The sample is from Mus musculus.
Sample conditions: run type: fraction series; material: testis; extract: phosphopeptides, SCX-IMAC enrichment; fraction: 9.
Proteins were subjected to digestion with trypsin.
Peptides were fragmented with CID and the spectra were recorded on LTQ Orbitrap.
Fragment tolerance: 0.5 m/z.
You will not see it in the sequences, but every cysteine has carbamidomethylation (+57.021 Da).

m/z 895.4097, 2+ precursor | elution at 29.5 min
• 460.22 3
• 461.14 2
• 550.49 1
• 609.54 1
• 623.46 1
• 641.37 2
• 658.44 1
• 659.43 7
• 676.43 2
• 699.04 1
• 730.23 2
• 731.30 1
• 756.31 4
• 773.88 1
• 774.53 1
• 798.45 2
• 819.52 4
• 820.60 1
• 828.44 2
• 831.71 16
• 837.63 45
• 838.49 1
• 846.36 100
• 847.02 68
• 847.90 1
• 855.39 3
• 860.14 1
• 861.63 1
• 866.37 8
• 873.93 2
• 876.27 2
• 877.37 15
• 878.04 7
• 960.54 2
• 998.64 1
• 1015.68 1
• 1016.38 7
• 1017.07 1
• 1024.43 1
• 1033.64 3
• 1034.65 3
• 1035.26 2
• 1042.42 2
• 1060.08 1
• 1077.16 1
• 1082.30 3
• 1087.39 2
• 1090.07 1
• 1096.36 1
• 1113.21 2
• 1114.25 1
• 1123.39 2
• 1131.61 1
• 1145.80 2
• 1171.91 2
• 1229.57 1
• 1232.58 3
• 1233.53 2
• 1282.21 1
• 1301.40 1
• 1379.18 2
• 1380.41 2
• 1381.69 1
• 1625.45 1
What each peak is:
659.43  y7
730.23  y8 +A
831.71  y9 +T
1016.38  y11 +GQ
1232.58  y13 +SE
641.37  y7-H2O
460.22  b4-H3PO4
756.31  b6-H2O
1033.64  b10-H3PO4
1229.57  b12-H3PO4
846.36  prec-H3PO4++
731.30  y8 iso1
1233.53  y13 iso1
Rank 1: RSS[Phospho]FSEGQTAPVASGTK
Reliability: 60%
Runners-up: RS[Phospho]SFSEGQTAPVASGTK 35%
Protein's organism: Mus musculus | Precursor neutral mass: 1788.805 Da